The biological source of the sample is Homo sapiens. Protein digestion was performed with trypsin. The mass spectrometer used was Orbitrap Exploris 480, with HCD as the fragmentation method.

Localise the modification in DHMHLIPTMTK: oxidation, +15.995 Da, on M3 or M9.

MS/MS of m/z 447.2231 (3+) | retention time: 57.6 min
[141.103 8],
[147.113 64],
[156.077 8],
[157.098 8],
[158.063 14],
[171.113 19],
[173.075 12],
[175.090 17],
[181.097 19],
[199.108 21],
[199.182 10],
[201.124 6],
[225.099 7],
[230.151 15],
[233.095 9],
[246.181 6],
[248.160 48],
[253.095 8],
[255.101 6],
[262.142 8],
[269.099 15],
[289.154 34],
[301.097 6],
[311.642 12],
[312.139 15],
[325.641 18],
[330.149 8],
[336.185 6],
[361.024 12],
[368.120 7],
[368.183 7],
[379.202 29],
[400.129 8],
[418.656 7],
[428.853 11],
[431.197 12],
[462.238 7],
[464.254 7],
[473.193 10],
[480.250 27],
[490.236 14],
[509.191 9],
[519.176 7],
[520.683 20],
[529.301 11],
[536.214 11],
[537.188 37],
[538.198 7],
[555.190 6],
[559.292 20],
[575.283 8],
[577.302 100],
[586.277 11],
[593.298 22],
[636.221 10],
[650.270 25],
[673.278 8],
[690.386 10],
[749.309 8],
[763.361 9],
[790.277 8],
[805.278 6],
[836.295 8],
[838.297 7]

M3 carries the modification: DHM(ox)HLIPTMTK. The ion evidence from y5²⁺ at 289.154, b4 at 537.188 and y5 at 577.302 matches a modified M3 and not a modification on M9.

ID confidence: confident
Assignments: [(577.302, "y5"), (147.113, "y1"), (248.160, "y2"), (537.188, "b4"), (289.154, "y5²⁺"), (379.202, "y3"), (480.250, "y4"), (650.270, "b5"), (199.108, "PT internal"), (559.292, "y5-H2O"), (181.097, "y3-H2O²⁺"), (171.113, "PT-CO internal"), (325.641, "b5²⁺"), (230.151, "y2-H2O"), (269.099, "b4²⁺"), (312.139, "PTM-H2O internal"), (431.197, "PTMT internal"), (586.277, "b5-CH4SO"), (690.386, "y6"), (473.193, "b4-CH4SO"), (233.095, "TM internal"), (763.361, "b6"), (509.191, "a4"), (330.149, "PTM internal"), (400.129, "b3"), (253.095, "b2"), (519.176, "b4-H2O"), (462.238, "y4-H2O"), (225.099, "a2")]